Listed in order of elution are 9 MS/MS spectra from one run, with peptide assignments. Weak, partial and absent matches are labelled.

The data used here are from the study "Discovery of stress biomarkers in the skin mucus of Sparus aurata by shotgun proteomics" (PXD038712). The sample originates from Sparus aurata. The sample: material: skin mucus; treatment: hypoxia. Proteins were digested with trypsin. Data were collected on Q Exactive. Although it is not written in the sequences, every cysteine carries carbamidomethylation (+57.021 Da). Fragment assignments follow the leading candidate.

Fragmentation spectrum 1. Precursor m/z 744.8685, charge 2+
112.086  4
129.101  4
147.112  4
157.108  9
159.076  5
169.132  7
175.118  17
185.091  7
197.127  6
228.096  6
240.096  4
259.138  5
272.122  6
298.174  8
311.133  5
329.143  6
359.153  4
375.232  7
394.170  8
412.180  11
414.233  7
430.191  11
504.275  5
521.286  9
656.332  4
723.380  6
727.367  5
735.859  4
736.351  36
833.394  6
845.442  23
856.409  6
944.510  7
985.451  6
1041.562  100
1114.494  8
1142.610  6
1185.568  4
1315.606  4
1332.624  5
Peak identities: [(175.118, "y1"), (375.232, "y3"), (504.275, "y4"), (833.394, "y7"), (1332.624, "y11"), (656.332, "b5"), (727.367, "b6"), (856.409, "b7"), (985.451, "b8"), (1114.494, "b9"), (157.108, "y1-H2O"), (259.138, "y2-NH3"), (735.859, "prec-H2O^2"), (736.351, "prec-NH3^2"), (112.086, "imm. R-NH3")]
Top hit: RQLEEAEEEVTR, probability 0.99
PTMs: none
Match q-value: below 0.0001
Protein: Myosin-9 (MYH9, A0A671YDP7)
Location: 1905-1916
Protein's organism: Sparus aurata
Measured neutral mass: 1487.722 Da
Order not fixed by the main ion series: Q2-E5, V10-T11

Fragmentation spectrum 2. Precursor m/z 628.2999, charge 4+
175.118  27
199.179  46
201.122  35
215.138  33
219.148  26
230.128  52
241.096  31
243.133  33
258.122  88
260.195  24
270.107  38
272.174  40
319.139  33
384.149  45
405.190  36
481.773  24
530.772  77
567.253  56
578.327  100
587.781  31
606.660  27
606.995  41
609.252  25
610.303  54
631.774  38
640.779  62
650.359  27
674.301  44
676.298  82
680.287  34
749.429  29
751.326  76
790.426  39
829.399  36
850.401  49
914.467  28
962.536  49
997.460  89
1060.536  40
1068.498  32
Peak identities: [(260.195, "y2"), (578.327, "y5"), (1060.536, "y10"), (530.772, "y10^2"), (640.779, "b11^2"), (676.298, "b12^2"), (567.253, "b10-H2O^2"), (631.774, "b11-H2O^2"), (270.107, "int PGD"), (319.139, "int GFN"), (384.149, "int PGDN")]
Top hit: SVEMHHESLTEAVPGDNVGFNIK, probability 0.60
Measured neutral mass: 2509.170 Da

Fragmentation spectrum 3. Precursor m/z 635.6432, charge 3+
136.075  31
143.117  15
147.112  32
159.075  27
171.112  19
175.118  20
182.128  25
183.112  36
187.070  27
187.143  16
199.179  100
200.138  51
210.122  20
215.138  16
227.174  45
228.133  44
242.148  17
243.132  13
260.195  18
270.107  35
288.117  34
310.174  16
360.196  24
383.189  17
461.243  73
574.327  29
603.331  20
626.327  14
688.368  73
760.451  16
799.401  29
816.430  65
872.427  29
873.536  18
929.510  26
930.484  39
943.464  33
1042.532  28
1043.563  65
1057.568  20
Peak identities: [(175.118, "y1"), (360.196, "y3"), (461.243, "y4"), (574.327, "y5"), (688.368, "y6"), (816.430, "y7"), (929.510, "y8"), (1057.568, "y10"), (187.070, "b2"), (288.117, "b3"), (799.401, "y7-NH3"), (270.107, "b3-H2O"), (383.189, "b4-H2O"), (159.075, "a2"), (242.148, "int GAL")]
Top hit: DATLEASCGALQNLTANR, probability 0.99
PTMs: only the fixed ones
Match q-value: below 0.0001
Protein: Plakophilin 1 (PKP1, A0A671YI06)
Location: 543-560
Protein's organism: Sparus aurata
Measured neutral mass: 1903.908 Da
Order not fixed by the main ion series: D1-A2, L4-C8, G9-A10, A16-N17

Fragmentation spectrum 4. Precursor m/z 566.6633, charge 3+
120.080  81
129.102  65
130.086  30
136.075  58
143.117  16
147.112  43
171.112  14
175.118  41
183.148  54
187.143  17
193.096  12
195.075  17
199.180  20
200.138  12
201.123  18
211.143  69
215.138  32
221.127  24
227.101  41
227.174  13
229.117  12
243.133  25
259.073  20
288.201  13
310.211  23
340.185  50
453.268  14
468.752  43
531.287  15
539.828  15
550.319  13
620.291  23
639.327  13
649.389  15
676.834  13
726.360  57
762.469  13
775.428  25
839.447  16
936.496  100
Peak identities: [(175.118, "y1"), (639.327, "y5"), (726.360, "y6"), (839.447, "y7"), (936.496, "y8"), (468.752, "y8^2"), (211.143, "b2"), (340.185, "b3"), (453.268, "b4"), (550.319, "b5"), (762.469, "b7"), (183.148, "a2"), (201.123, "int LS"), (215.138, "int EI-CO"), (227.101, "int PE"), (243.133, "int EI"), (310.211, "int PLV"), (649.389, "int PEIPLV")]
Top hit: LPEIPLVPLSAQQHR, probability 0.99
PTMs: none
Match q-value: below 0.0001
Protein: Sperm associated antigen 1 (SPAG1, A0A671VBE9)
Location: 674-688
Protein's organism: Sparus aurata
Measured neutral mass: 1696.968 Da
Order not fixed by the main ion series: L1-P2, L6-V7, A11-H14

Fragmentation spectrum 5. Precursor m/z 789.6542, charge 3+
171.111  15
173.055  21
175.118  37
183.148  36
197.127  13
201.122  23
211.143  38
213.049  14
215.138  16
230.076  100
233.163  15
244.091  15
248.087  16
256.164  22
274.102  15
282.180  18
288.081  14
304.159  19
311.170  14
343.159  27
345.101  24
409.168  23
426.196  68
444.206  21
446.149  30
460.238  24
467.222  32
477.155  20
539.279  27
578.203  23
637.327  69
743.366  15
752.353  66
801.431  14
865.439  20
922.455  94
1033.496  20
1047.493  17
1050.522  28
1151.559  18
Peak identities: [(248.087, "y2"), (477.155, "y5"), (578.203, "y6"), (230.076, "b2"), (343.159, "b3"), (444.206, "b4"), (743.366, "b6"), (288.081, "y3-NH3"), (213.049, "b2-NH3"), (426.196, "b4-H2O"), (539.279, "b5-H2O"), (274.102, "int TGD"), (345.101, "int GDGD")]
Top hit: DNLTLWTSENQGDEGETGDGDN, probability 0.90
PTMs: none
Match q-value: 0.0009
Protein: Tyrosine 3-monooxygenase/tryptophan 5-monooxygenase activation protein beta (YWHAB, A0A671UQC4)
Location: 223-244
Protein's organism: Sparus aurata
Measured neutral mass: 2365.941 Da
Order not fixed by the main ion series: D1-N2, L5-W6, T7-E16, G18-G20, D21-N22

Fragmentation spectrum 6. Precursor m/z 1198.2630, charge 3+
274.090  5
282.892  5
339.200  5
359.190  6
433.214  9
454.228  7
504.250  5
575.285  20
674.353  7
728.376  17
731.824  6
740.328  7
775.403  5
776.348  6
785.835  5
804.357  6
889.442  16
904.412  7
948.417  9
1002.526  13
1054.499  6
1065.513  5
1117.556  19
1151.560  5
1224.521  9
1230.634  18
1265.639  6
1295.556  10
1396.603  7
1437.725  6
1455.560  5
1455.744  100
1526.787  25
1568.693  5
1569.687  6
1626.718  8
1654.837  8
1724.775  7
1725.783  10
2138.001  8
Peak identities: [(433.214, "y5"), (504.250, "y6"), (575.285, "y7"), (674.353, "y8"), (775.403, "y9"), (889.442, "y10"), (1002.526, "y11"), (1117.556, "y12"), (1230.634, "y13"), (1455.744, "y15"), (728.376, "y15^2"), (1526.787, "y16"), (1654.837, "y17"), (948.417, "b8"), (1224.521, "b10"), (1295.556, "b11"), (1396.603, "b12"), (1568.693, "b14"), (1724.775, "b16"), (2138.001, "b20"), (1437.725, "y15-H2O"), (740.328, "b13-H2O^2"), (804.357, "b15-H2O^2"), (904.412, "b17-H2O^2"), (339.200, "int PQL"), (454.228, "int PQLD"), (1569.687, "b14 iso1"), (1725.783, "b16 iso1")]
Top hit: YAGQYEHVFEATTAGVTLQAPQLDINTVAAGGGSR, probability 0.99
PTMs: none
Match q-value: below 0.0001
Protein: 5-oxoprolinase, ATP-hydrolysing (OPLAH, A0A671WEW8)
Location: 330-364
Protein's organism: Sparus aurata
Measured neutral mass: 3591.767 Da
Order not fixed by the main ion series: Y1-V8, F9-E10, T13-A14, G15-V16, T17-L18, P21-Q22, G31-R35

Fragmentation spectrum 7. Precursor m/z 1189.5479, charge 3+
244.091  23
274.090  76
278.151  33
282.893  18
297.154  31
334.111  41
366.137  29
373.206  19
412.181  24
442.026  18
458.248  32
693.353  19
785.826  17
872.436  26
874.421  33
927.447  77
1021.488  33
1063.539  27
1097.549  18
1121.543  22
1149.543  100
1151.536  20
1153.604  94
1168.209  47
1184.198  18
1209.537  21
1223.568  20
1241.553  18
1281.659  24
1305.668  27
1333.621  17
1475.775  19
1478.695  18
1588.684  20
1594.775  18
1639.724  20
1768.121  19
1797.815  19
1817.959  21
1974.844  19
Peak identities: [(278.151, "y2"), (1223.568, "y10"), (1209.537, "y21^2"), (874.421, "b7"), (1021.488, "b8"), (1149.543, "b9"), (1333.621, "b11"), (1797.815, "b15"), (1588.684, "b27^2"), (1121.543, "a9"), (1168.209, "prec-CH4SO^3")]
Top hit: FRCPEALFQPSFLGM(ox)ESCGIHETTYNSIMK, probability 0.90
PTMs: oxidation on M15
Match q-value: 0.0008
Measured neutral mass: 3565.622 Da
Order not fixed by the main ion series: F1-L7, P10-S11, F12-M15, E16-I20, H21-S27, M29-K30

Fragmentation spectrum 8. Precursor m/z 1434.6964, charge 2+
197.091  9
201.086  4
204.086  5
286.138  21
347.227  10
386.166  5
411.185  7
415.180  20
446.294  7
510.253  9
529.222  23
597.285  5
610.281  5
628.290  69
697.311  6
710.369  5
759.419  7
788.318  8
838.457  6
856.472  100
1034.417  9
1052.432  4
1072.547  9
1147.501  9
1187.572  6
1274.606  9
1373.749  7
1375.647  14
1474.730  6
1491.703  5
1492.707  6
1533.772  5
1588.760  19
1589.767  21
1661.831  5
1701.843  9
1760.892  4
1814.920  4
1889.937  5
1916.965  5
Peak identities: [(1373.749, "y14"), (1533.772, "y15"), (1661.831, "y16"), (1760.892, "y17"), (1889.937, "y18")]
Top hit: MM(ox)EPVYLVEVQCPASAVGGIYGVLNR, probability 0.40; or M(ox)MEPVYLVEVQCPASAVGGIYGVLNR, probability 0.15
Measured neutral mass: 2867.378 Da

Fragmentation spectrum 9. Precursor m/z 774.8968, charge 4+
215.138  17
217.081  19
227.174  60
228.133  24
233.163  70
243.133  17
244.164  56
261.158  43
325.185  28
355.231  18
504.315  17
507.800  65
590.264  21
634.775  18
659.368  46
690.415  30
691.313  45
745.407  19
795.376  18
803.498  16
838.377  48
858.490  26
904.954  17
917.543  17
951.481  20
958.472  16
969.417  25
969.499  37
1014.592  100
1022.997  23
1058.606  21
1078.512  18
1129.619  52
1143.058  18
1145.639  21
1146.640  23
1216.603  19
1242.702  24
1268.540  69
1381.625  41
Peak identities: [(590.264, "y4"), (691.313, "y5"), (838.377, "y6"), (969.417, "y7"), (1268.540, "y10"), (634.775, "y10^2"), (1381.625, "y11"), (227.174, "b2"), (325.185, "int PQV"), (355.231, "int AILG")]
Top hit: LLEMNLVHAPQVADAILGNQMFTHYDR, probability 0.90
PTMs: none
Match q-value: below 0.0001
Protein: Clathrin heavy chain (LOC115573509, A0A671V0F9)
Location: 584-610
Protein's organism: Sparus aurata
Measured neutral mass: 3095.558 Da
Order not fixed by the main ion series: E3-I16, G18-Q20, H24-R27